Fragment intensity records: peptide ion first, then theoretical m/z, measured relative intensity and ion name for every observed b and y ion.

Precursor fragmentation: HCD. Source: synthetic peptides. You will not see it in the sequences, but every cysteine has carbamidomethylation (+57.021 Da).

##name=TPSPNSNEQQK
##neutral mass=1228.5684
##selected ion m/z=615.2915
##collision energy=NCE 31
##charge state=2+
|| m/e || Height % || Ion ||
|| 147.113 || 68 || y1 ||
|| 199.108 || 69 || b2 ||
|| 275.171 || 18 || y2 ||
|| 286.140 || 17 || b3 ||
|| 424.199 || 6 || y7++ ||
|| 472.725 || 79 || y8++ ||
|| 497.235 || 4 || b5 ||
|| 516.241 || 37 || y9++ ||
|| 532.273 || 10 || y4 ||
|| 564.768 || 27 || y10++ ||
|| 733.348 || 24 || y6 ||
|| 827.353 || 8 || b8 ||
|| 847.390 || 37 || y7 ||
|| 944.443 || 100 || y8 ||
|| 955.412 || 8 || b9 ||
|| 1031.475 || 37 || y9 ||

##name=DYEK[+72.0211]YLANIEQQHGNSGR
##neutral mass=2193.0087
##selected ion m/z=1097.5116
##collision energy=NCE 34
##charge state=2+
|| m/e || Height % || Ion ||
|| 175.119 || 32 || y1 ||
|| 232.140 || 9 || y2 ||
|| 279.098 || 40 || b2 ||
|| 319.172 || 11 || y3 ||
|| 408.140 || 32 || b3 ||
|| 433.215 || 9 || y4 ||
|| 490.237 || 53 || y5 ||
|| 608.256 || 47 || b4 ||
|| 627.296 || 44 || y6 ||
|| 755.354 || 26 || y7 ||
|| 771.320 || 15 || b5 ||
|| 883.413 || 40 || y8 ||
|| 884.404 || 18 || b6 ||
|| 1012.456 || 56 || y9 ||
|| 1125.540 || 30 || y10 ||
|| 1239.583 || 54 || y11 ||
|| 1310.620 || 100 || y12 ||
|| 1311.610 || 65 || b10 ||
|| 1423.704 || 62 || y13 ||
|| 1586.767 || 38 || y14 ||

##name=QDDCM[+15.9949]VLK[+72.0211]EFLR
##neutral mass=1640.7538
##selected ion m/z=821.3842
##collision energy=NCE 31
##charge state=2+
|| m/e || Height % || Ion ||
|| 175.119 || 100 || y1 ||
|| 244.093 || 42 || b2 ||
|| 288.203 || 41 || y2 ||
|| 359.120 || 40 || b3 ||
|| 435.271 || 57 || y3 ||
|| 539.731 || 5 || b8++ ||
|| 564.314 || 85 || y4 ||
|| 642.328 || 6 || y9++ ||
|| 699.841 || 20 || y10++ ||
|| 734.328 || 2 || b11++ ||
|| 757.355 || 10 || y11++ ||
|| 764.430 || 75 || y5 ||
|| 877.514 || 95 || y6 ||
|| 976.583 || 48 || y7 ||
|| 1123.618 || 12 || y8 ||

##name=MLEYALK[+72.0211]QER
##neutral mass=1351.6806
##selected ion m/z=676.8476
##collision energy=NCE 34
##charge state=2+
|| m/e || Height % || Ion ||
|| 175.119 || 32 || y1 ||
|| 245.132 || 56 || b2 ||
|| 304.162 || 10 || y2 ||
|| 373.214 || 5 || y5++ ||
|| 374.174 || 25 || b3 ||
|| 408.732 || 2 || y6++ ||
|| 432.220 || 23 || y3 ||
|| 537.238 || 3 || b4 ||
|| 632.336 || 52 || y4 ||
|| 745.420 || 57 || y5 ||
|| 816.457 || 79 || y6 ||
|| 979.521 || 92 || y7 ||
|| 1108.563 || 100 || y8 ||
|| 1221.647 || 15 || y9 ||